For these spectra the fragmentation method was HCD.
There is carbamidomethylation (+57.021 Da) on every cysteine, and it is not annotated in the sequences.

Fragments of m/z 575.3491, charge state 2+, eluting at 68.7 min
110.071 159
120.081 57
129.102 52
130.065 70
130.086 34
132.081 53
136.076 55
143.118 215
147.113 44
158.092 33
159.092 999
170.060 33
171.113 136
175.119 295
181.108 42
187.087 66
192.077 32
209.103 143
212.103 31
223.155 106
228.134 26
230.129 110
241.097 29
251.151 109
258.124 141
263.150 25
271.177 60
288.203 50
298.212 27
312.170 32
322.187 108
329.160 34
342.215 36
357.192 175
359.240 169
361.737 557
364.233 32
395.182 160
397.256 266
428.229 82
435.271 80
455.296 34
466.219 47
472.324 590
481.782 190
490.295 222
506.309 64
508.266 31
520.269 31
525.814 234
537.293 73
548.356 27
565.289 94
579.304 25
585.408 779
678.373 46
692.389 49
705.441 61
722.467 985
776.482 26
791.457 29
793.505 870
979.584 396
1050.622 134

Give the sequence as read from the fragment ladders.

Neutral mass 1148.684 Da (precursor m/z 575.3491, 2+).

With water plus a proton (19.018) as the starting point, the y ladder from the C-terminus reads:
y1 175.119: +156.101 = R
y2 288.203: +113.084 = L/I
y3 359.240: +71.037 = A
y4 472.324: +113.084 = L/I
y5 585.408: +113.084 = L/I
y6 722.467: +137.059 = H
y7 793.505: +71.038 = A
y8 979.584: +186.079 = W
y9 1050.622: +71.038 = A
How far from the last y ion to MH+? 99.07 = V

Reading the b ions from the N-terminus, with a proton (1.007) as the start:
b2 171.113: +170.106 = a mass that would fit A + V, or G + L/I
b3 357.192: +186.079 = W
b4 428.229: +71.037 = A
b5 565.289: +137.060 = H
b6 678.373: +113.084 = L/I
b7 791.457: +113.084 = L/I
Last b ion to whole peptide (MH+, less water): 340.22 = a stretch that the mass alone does not identify

VAWAHILALR matches; calculated mass 1148.682 Da. Caveat: nothing in these steps tells L from I.

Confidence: confident
Assigned peaks: imm H (110.071), a2 (143.118), y1-NH3 (158.092), imm W (159.092), b2 (171.113), y1 (175.119), int(AH-CO) (181.108), int(AH) (209.103), int(HI-CO) (223.155), int(AW-CO) (230.129), int(HI) (251.151), int(AW) (258.124), y2-NH3 (271.177), y2 (288.203), int(ILA) (298.212), int(AHI) (322.187), int(AWA) (329.160), y3-NH3 (342.215), b3 (357.192), y3 (359.240), y6^2 (361.737), int(HIL) (364.233), int(WAH) (395.182), y7^2 (397.256), b4 (428.229), int(AHIL) (435.271), y4-NH3 (455.296), int(AWAH) (466.219), y4 (472.324), y8-NH3^2 (481.782), y8^2 (490.295), int(WAHI) (508.266), y9^2 (525.814), a5 (537.293), b5 (565.289), y5 (585.408), b6 (678.373), y6-NH3 (705.441), y6 (722.467), y7-NH3 (776.482), b7 (791.457), y7 (793.505), y8 (979.584), y9 (1050.622)